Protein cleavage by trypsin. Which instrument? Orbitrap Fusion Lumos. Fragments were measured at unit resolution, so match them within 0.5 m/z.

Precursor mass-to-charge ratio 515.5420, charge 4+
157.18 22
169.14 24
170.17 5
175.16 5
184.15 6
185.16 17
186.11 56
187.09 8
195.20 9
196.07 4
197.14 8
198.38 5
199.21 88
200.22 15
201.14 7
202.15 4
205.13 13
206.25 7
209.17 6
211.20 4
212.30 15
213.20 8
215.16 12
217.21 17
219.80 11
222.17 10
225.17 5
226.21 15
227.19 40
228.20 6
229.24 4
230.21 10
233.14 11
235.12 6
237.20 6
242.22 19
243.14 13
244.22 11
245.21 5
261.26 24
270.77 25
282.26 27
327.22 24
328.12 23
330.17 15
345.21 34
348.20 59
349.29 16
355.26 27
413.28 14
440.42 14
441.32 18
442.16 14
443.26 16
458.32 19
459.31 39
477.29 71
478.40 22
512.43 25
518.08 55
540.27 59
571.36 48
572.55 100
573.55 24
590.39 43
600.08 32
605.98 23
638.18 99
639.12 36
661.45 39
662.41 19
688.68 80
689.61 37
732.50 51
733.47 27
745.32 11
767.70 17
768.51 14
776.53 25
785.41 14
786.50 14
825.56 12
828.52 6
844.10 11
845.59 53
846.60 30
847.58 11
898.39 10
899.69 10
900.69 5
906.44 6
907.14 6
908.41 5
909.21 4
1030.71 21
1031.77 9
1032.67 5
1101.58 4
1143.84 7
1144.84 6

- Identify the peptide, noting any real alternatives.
  1. IIQTDLTMLK[Carbamidomethyl]LAALESNK [0.85]

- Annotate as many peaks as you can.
  y10 2+ = 572.55; y11 2+ = 638.18; a2 = 199.21; y12 2+ = 688.68; y4 = 477.29; y3 = 348.20; y8 = 845.59; y7 = 732.50; b5 = 571.36; y5 = 590.39; b2 = 227.19; y6 = 661.45; y8 iso1 = 846.60; b3 = 355.26; y7 iso1 = 733.47; a3 = 327.22; y2 = 261.26; y4 iso1 = 478.40; y9 = 1030.71; y6 iso1 = 662.41; b7 = 785.41; y13 2+ = 745.32; y9 iso1 = 1031.77; y10 = 1143.84; y10 iso1 = 1144.84; y8-NH3 = 828.52; b2-H2O = 209.17